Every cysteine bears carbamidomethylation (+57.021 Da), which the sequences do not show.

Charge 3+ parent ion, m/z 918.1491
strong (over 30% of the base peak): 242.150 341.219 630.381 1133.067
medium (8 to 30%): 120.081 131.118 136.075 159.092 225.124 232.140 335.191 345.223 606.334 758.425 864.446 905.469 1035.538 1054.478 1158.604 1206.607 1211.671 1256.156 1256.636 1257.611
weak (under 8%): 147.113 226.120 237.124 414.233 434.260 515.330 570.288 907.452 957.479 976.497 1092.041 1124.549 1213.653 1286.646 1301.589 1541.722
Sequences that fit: {"LQVFPALGNHDYWPQDQLPVVTSK": "90%"}
Modified residues: none; Formula: C128H190N32O36; Precursor error: +8.5 ppm; Precursor neutral mass: 2751.425 Da; Residues the ladder does not order: L1-Q2, P5-W13, P14-L18, P19-V20, T22-S23
Peak assignments: y1 (147.113), y3 (335.191), y4 (434.260), y6 (630.381), y11 (1211.671), y11^2 (606.334), y20^2 (1133.067), y21^2 (1206.607), b2 (242.150), b3 (341.219), y3-H2O^2 (159.092), y20-NH3^2 (1124.549), b2-NH3 (225.124), internal PQ (226.120), imm. F (120.081), imm. Y (136.075)

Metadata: Sample origin: Homo sapiens. Sample details: material: FFPE prostate tissue; extract: whole cell protein extract; method: super-SILAC spike-in, SAX fractionation, Q Exactive. Fragmentation = HCD.